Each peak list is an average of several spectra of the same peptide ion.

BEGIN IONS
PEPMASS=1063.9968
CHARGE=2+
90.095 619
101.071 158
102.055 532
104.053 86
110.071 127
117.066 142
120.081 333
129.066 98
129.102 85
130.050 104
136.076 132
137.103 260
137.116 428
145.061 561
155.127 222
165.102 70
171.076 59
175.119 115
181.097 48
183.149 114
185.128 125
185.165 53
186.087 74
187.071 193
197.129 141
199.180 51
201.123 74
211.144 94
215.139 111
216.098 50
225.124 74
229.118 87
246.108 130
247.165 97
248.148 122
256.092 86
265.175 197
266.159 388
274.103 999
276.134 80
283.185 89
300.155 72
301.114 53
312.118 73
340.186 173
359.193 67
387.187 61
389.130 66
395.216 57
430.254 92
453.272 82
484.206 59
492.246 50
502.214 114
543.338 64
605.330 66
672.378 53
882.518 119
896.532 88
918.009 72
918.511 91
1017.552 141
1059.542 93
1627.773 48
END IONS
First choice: SGEIDMTYNSM(ox)PIELFQK(+8) - likely; or SGEIDM(ox)TYNSMPIELFQK(+8) - long shot
What each peak is (first sequence):
- b3, 274.103
- b2, 145.061
- immonium E, 102.055
- y1-H2O, 137.116
- y2-NH3, 266.159
- immonium F, 120.081
- y1, 155.127
- y2-H2O, 265.175
- int PIE, 340.186
- immonium Q, 101.071
- a2, 117.066
- immonium Y, 136.076
- a3, 246.108
- y7, 882.518
- b5, 502.214
- y3, 430.254
- y2, 283.185
- b3-H2O, 256.092
- immonium M, 104.053
- int PIEL, 453.272
- int GEI, 300.155
- a4, 359.193
- y4, 543.338
- b4, 387.187
- b5-H2O, 484.206
- y5, 672.378

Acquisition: Origin (species): Escherichia coli. Spectra were acquired by HCD fragmentation.